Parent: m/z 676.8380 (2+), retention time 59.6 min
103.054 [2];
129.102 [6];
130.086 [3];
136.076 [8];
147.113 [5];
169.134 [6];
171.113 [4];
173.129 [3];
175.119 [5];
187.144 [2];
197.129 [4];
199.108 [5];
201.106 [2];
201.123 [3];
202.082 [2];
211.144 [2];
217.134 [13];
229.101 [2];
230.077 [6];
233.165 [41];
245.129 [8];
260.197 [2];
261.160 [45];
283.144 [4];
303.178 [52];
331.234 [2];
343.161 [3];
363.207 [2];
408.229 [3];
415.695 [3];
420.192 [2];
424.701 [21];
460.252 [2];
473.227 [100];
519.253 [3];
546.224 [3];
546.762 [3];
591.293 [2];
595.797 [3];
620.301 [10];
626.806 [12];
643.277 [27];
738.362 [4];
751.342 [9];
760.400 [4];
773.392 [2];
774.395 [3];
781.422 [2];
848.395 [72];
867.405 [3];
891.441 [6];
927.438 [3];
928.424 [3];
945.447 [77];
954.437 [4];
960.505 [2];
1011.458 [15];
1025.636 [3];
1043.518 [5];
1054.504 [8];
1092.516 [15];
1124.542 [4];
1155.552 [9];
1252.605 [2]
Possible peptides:
* LFFPPMTTDQR (98%)
Molecular formula: C62H93N15O17S | Intensity explained: 75% | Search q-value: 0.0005 | Protein: Ribosome-recycling factor (frr, A0AA86AQA5) | Location: 101-111 | Species: Sulfurospirillum multivorans
Marked peaks:
mz,ion
175.119,y1
303.178,y2
519.253,y4
620.301,y5
751.342,y6
848.395,y7
424.701,y7 2+
945.447,y8
473.227,y8 2+
1092.516,y9
546.762,y9 2+
261.160,b2
408.229,b3
415.695,y7-H2O 2+
927.438,y8-H2O
928.424,y8-NH3
233.165,a2
201.106,PM-CO internal
217.134,FP-CO internal
229.101,PM internal
245.129,FP internal
546.224,PMTTD internal
643.277,PPMTTD internal
Probably mixed in: NDLGSEFMGLDR, charge 2, m/z 677.31; its peaks: b2 230.077, b3 343.161, y4 460.252, y5 591.293, y6 738.362, y7 867.405, y8 954.437, y9 1011.458, y10 1124.542

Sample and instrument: The study covers Sulfurospirillum multivorans and Sulfurospirillum cavolei NBRC 109482. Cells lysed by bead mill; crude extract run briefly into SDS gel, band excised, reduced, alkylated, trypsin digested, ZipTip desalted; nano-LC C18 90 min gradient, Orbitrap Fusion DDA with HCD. Conditions of this sample: material: cells; extract: crude extract, short SDS gel cleanup. Enzymatic digestion was performed using trypsin. Fragmentation was carried out by HCD, with Orbitrap Fusion as the instrument.